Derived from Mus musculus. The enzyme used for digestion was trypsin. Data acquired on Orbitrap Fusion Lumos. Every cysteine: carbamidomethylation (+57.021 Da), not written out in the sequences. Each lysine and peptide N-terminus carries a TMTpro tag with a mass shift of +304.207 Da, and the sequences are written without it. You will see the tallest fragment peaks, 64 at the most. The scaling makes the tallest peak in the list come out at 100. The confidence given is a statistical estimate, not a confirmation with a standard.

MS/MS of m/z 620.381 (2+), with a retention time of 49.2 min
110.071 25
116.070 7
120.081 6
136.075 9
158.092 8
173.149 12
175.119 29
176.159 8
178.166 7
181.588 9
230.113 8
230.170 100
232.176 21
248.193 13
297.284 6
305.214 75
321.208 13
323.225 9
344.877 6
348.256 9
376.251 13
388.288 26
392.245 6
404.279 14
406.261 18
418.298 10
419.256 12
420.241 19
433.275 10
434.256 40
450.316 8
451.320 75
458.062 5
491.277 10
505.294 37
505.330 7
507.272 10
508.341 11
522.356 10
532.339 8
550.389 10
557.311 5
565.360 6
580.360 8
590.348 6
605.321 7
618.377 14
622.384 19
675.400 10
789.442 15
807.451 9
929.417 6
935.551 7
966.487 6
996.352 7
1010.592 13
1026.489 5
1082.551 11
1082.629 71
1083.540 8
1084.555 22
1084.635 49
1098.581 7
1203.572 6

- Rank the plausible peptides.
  {"EALGGGK": "near certain"}

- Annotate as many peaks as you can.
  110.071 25 none
116.070 7 none
120.081 6 none
136.075 9 none
158.092 8 none
173.149 12 none
175.119 29 none
176.159 8 none
178.166 7 none
181.588 9 none
230.113 8 none
230.170 100 none
232.176 21 none
248.193 13 none
297.284 6 none
305.214 75 tag ion
321.208 13 none
323.225 9 none
344.877 6 none
348.256 9 none
376.251 13 none
388.288 26 none
392.245 6 none
404.279 14 none
406.261 18 a1
418.298 10 none
419.256 12 none
420.241 19 none
433.275 10 none
434.256 40 b1
450.316 8 none
451.320 75 y1
458.062 5 none
491.277 10 none
505.294 37 b2
505.330 7 none
507.272 10 none
508.341 11 y2
522.356 10 none
532.339 8 none
550.389 10 none
557.311 5 none
565.360 6 y3
580.360 8 none
590.348 6 none
605.321 7 none
618.377 14 b3
622.384 19 y4
675.400 10 b4
789.442 15 b6
807.451 9 none
929.417 6 none
935.551 7 none
966.487 6 none
996.352 7 none
1010.592 13 none
1026.489 5 none
1082.551 11 none
1082.629 71 none
1083.540 8 none
1084.555 22 none
1084.635 49 none
1098.581 7 none
1203.572 6 none

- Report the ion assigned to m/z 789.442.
  That peak, m/z 789.442, is b6: the first 6 residues (EALGGG), charge 1+.

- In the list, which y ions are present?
  y1, y2, y3 and y4.